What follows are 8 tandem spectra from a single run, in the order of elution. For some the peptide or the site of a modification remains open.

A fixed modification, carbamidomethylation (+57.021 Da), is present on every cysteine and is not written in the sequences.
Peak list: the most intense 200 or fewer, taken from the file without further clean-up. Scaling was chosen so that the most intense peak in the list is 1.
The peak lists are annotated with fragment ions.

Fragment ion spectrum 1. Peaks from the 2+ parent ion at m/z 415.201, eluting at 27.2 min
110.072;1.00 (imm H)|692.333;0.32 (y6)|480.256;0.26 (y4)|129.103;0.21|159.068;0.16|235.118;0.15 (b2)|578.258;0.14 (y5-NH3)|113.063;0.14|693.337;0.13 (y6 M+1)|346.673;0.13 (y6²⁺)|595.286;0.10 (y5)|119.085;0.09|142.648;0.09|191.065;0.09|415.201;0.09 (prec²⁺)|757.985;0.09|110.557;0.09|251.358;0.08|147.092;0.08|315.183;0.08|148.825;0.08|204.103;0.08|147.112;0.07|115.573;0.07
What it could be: {"HPDTGFR": 0.60}

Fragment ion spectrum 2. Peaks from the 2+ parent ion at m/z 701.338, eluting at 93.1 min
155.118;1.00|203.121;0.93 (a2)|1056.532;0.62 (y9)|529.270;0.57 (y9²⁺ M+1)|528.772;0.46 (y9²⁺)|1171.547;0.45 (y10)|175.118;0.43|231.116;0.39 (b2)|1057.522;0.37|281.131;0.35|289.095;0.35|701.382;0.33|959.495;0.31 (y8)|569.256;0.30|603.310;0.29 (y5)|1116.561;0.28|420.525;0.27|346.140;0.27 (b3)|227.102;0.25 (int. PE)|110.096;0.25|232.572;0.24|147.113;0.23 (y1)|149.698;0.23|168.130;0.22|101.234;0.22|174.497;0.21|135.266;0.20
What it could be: {"VMDPENLNENVK": 0.90}
Chemical formula: C58H96N16O22S; Source protein: Aminotransferase class I/classII large domain-containing protein (LOC112293257, A9TW32); Taxon: Physcomitrium patens; Residues the ladder does not order: V1-M2, E5-L7, N8-V11

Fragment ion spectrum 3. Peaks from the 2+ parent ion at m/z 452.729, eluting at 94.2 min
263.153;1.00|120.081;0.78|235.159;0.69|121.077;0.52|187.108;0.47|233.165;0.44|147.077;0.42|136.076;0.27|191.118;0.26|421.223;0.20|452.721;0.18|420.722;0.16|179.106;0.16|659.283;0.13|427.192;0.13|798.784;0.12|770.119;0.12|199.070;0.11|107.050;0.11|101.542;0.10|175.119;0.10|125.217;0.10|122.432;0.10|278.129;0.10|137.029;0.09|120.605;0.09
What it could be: no peptide assigned

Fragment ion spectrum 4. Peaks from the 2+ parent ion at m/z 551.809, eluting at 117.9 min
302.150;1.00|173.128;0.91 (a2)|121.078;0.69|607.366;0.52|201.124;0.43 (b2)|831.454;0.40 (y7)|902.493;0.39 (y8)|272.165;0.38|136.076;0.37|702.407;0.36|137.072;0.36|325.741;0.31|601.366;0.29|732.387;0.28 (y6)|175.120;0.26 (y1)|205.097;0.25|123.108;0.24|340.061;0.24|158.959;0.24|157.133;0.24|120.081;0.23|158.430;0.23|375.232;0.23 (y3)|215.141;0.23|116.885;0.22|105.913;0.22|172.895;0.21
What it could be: {"TVAVELDISR": 0.95}
Chemical formula: C47H83N13O17; Source protein: Legume lectin domain-containing protein (LOC112279185, A9SGF7); Taxon: Physcomitrium patens; Residues the ladder does not order: T1-V2, E5-D7, I8-S9

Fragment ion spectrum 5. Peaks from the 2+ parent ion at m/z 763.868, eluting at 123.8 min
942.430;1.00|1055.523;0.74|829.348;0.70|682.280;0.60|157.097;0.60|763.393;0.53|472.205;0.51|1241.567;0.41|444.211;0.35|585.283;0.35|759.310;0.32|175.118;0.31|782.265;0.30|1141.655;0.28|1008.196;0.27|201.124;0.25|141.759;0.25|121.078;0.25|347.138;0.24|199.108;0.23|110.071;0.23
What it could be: none found

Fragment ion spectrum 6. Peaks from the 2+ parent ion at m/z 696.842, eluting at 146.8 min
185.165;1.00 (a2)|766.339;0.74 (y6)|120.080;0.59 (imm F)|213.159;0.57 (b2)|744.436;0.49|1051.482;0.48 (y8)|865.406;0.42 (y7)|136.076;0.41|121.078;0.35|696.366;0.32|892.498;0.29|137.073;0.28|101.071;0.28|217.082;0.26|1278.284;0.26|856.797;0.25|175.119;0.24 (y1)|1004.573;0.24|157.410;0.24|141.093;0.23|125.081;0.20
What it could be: {"IVEWVAEDFER": 0.95}
Chemical formula: C64H93N15O20; Source protein: DNA-directed RNA polymerase (PpRpoA2, A9CP51); Taxon: Physcomitrium patens; Residues the ladder does not order: I1-V2, A6-E10

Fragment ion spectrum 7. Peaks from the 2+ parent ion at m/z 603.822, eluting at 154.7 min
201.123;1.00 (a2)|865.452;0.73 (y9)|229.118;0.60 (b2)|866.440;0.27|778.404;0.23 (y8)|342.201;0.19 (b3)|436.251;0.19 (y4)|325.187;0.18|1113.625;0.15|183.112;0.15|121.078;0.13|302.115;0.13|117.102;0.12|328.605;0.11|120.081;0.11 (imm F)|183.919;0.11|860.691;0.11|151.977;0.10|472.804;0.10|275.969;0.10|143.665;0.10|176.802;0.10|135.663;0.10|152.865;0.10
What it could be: {"DLISGGLDFAAK": 0.90}
Chemical formula: C54H87N13O18; Source protein: monodehydroascorbate reductase (NADH) (Mdhar3, Q2I826); Taxon: Physcomitrium patens; Residues the ladder does not order: D1-L2, G5-D8, F9-K12

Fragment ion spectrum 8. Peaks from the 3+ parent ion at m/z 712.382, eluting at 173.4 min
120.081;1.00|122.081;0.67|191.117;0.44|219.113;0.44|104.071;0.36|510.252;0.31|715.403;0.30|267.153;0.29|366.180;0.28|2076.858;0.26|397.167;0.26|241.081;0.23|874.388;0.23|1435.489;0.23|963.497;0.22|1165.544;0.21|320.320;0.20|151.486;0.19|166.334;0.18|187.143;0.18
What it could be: unidentified

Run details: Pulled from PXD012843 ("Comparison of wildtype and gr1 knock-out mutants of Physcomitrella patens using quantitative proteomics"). Organism: Physcomitrium patens. Conditions of this sample: material: protonema; treatment: high light; time: 1 h; mixed genotypes: wild type background (plastid roGFP2 sensor line) and gr1 knockout. Digest: trypsin. Spectra were acquired by HCD fragmentation; the instrument was Q Exactive.